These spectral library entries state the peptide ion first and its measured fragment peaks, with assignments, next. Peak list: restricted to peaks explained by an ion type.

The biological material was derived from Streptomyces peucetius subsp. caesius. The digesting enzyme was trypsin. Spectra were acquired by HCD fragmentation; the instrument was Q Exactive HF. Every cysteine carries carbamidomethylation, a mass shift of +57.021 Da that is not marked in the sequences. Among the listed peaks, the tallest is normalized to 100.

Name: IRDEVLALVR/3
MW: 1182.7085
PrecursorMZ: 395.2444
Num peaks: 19
86.097 100 imm(L/I)
157.134 18 internal-LA-CO
158.094 6 y1-NH3+
175.119 37 y1+
185.129 16 internal-LA
253.166 8 b2-NH3+
257.160 11 y2-NH3+
270.188 7 b2+
274.188 21 y2+
385.219 9 b3+
387.273 32 y3+
441.286 4 y4-NH3+
458.309 80 y4+
486.270 20 a4+
514.263 79 b4+
571.396 22 y5+
585.335 9 a5+
613.332 58 b5+
726.413 13 b6+
Conf.: almost certain

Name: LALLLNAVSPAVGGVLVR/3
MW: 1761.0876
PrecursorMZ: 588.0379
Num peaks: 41
129.102 11 internal-VG-CO
141.102 18 internal-PA-CO
157.097 6 internal-VG
157.134 15 a2+
158.092 9 y1-NH3+
169.097 34 internal-PA
175.119 26 y1+
185.092 10 internal-SP
185.129 29 b2+
185.164 6 internal-VL-CO
187.107 7 internal-VS
199.180 11 internal-LL-CO
213.161 6 internal-VL
214.118 7 internal-VGG
227.174 8 internal-LL
228.135 7 internal-LN
238.119 5 internal-SPA-H2O
256.128 13 internal-SPA
257.162 5 y2-NH3+
268.165 5 internal-PAV
274.187 6 y2+
285.155 5 internal-NAV
298.212 27 b3+
299.171 12 internal-LNA
327.203 12 internal-GGVL
372.188 5 internal-NAVS
383.301 8 a4+
387.273 14 y3+
411.295 12 b4+
412.254 12 internal-LLNA
434.273 10 y9++
543.362 22 y5+
600.383 100 y6+
621.397 5 b6-NH3+
692.432 9 b7-NH3+
699.451 40 y7+
709.459 8 b7+
770.488 25 y8+
867.543 49 y9+
877.544 6 b9-H2O+
954.574 32 y10+
Conf.: almost certain